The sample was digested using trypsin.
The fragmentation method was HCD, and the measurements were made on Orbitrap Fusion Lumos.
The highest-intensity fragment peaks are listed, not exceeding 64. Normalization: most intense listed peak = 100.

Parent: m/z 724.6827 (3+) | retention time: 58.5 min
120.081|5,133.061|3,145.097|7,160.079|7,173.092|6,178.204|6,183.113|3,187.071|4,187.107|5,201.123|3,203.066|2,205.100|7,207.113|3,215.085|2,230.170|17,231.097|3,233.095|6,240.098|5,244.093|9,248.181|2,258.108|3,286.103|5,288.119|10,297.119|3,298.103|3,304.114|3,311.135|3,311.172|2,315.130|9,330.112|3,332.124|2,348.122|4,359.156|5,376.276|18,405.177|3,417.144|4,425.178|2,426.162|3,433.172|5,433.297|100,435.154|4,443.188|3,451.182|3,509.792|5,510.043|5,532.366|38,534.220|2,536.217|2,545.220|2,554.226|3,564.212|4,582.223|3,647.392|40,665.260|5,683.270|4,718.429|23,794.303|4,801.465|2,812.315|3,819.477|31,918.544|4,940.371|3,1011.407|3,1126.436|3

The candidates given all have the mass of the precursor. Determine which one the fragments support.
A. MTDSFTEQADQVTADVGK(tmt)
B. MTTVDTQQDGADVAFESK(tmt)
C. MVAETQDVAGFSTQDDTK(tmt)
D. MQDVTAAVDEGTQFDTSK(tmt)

MTDSFTEQADQVTADVGK(tmt), option A. The b and y ions that match come to 16 for A, 2 for B, 1 for C and 1 for D.

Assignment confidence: firm, 99%
Ion assignments: Imm-F = 120.081, internal TA-CO = 145.097, internal TA = 173.092, internal VT-H2O = 183.113, internal AD = 187.071, internal VT = 201.123, internal DS = 203.066, a(2) = 205.100, b(2)-H2O = 215.085, whole tag = 230.170, internal TE = 231.097, b(2) = 233.095, internal EQ-H2O = 240.098, internal DQ = 244.093, internal EQ = 258.108, internal TDS-H2O = 286.103, internal TAD = 288.119, internal TDS = 304.114, internal QAD = 315.130, b(3)-H2O = 330.112, b(3) = 348.122, internal TEQ = 359.156, y(1) = 376.276, b(4)-H2O = 417.144, y(2) = 433.297, b(4) = 435.154, internal QADQ = 443.188, internal TDSF = 451.182, y(3) = 532.366, a(5) = 554.226, b(5)-H2O = 564.212, b(5) = 582.223, y(4) = 647.392, b(6)-H2O = 665.260, b(6) = 683.270, y(5) = 718.429, b(7)-H2O = 794.303, y(6)-H2O = 801.465, b(7) = 812.315, y(6) = 819.477, y(7) = 918.544, b(8) = 940.371, b(9) = 1011.407, b(10) = 1126.436